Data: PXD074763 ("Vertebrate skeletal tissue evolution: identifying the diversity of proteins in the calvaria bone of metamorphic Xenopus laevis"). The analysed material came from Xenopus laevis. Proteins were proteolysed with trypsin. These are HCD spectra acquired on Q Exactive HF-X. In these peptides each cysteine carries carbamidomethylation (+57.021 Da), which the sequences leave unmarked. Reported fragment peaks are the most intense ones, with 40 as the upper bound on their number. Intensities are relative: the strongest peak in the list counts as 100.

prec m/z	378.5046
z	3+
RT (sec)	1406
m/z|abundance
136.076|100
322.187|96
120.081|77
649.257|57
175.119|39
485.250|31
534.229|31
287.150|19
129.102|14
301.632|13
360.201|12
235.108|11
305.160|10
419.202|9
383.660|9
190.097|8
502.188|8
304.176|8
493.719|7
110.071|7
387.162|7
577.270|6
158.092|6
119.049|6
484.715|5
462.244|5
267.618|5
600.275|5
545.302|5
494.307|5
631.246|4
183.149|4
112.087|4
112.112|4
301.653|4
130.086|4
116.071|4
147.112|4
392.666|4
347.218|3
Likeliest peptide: FRDDDYFR
Confidence in the match: almost certain
PTMs: none
Elemental formula: C51H68N14O16
Theoretical neutral mass: 1132.4938 Da
Error: -1.6 ppm
Explained intensity: 80%
Backbone bonds with an ion: 7 of 7
Protein: Testican-3 (XELAEV_18009176mg, A0A974DUB3)
Residues: 67-74
Observed mass: 1132.492 Da
Residues whose order the peaks leave open: none
Peak annotations:
136.076 immonium Y
322.187 y2
120.081 immonium F
649.257 b5
175.119 y1
485.250 y3
534.229 b4
287.150 b2-NH3
305.160 y2-NH3
419.202 b3
502.188 internal RDDD
304.176 b2
493.719 y7^2
387.162 internal RDD
158.092 y1-NH3
484.715 y7-H2O^2
267.618 b4^2
600.275 y4
631.246 b5-H2O
112.087 immonium R-NH3